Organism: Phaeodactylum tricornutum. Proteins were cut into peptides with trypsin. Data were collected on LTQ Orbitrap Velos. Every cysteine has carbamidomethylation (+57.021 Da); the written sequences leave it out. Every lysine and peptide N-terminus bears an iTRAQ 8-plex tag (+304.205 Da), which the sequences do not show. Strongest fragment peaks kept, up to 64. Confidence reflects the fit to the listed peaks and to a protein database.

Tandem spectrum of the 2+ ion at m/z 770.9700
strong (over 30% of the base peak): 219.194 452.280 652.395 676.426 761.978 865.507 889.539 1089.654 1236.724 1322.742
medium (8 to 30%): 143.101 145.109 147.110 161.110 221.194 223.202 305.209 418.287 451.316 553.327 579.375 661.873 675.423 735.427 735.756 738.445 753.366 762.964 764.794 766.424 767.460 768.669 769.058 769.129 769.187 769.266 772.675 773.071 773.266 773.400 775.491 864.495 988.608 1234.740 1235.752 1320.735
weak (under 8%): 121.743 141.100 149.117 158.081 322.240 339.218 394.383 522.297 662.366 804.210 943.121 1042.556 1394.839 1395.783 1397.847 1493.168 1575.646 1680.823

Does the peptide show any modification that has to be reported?
None.

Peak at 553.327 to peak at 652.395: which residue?
A residue mass of 99.068, that of valine (V), matches the observed gap of 99.068.

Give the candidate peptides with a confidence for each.
FTVNVPAGK (confidence 99%)

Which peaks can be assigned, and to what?
y1 = 451.316, y3 = 579.375, y4 = 676.426, y5 = 775.491, y6 = 889.539, y7 = 988.608, y8 = 1089.654, b1 = 452.280, b2 = 553.327, b3 = 652.395, b5 = 865.507, whole tag = 305.209

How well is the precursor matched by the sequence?
By calculation the m/z is 770.9690, which means an error of +1.3 ppm.

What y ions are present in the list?
y1, y3, y4, y5, y6, y7 and y8.

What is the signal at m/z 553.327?
m/z 553.327 = b2; the first 2 residues (FT), charge 1+.

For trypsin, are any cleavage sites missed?
No.